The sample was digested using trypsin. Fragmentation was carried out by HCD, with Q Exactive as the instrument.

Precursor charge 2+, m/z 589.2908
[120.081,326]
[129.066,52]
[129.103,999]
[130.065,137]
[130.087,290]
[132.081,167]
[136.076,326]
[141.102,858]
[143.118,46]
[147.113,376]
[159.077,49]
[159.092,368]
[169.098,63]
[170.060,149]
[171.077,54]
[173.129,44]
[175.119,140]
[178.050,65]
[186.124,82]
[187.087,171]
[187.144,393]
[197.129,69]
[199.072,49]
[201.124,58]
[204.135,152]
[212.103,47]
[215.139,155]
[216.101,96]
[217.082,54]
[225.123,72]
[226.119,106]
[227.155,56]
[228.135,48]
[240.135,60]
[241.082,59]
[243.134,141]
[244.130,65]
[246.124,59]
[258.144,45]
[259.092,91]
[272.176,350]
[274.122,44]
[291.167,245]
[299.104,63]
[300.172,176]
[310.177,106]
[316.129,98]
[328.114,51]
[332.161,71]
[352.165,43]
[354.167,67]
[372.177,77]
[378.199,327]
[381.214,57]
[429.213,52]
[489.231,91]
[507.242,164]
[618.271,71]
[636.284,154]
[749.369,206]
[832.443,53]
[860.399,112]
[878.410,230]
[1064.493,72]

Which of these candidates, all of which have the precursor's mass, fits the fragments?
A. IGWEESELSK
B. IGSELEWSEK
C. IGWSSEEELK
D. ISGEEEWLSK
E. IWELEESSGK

Choice E, IWELEESSGK. Matching b and y ions: 2 for A, 3 for B, 2 for C, 5 for D and 11 for E.

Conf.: 0.99
Fragment annotation: 129.103 = y1-18 | 147.113 = y1 | 159.092 = Imm-W | 272.176 = a2 | 378.199 = y4 | 130.087 = y1-17 | 291.167 = y3 | 878.410 = y8 | 749.369 = y7 | 300.172 = b2 | 507.242 = y5 | 636.284 = y6 | 204.135 = y2 | 860.399 = y8-18 | 489.231 = y5-18 | 186.124 = y2-18 | 372.177 = internal ELE | 1064.493 = y9 | 618.271 = y6-18 | 354.167 = internal ELE-18 | 429.213 = b3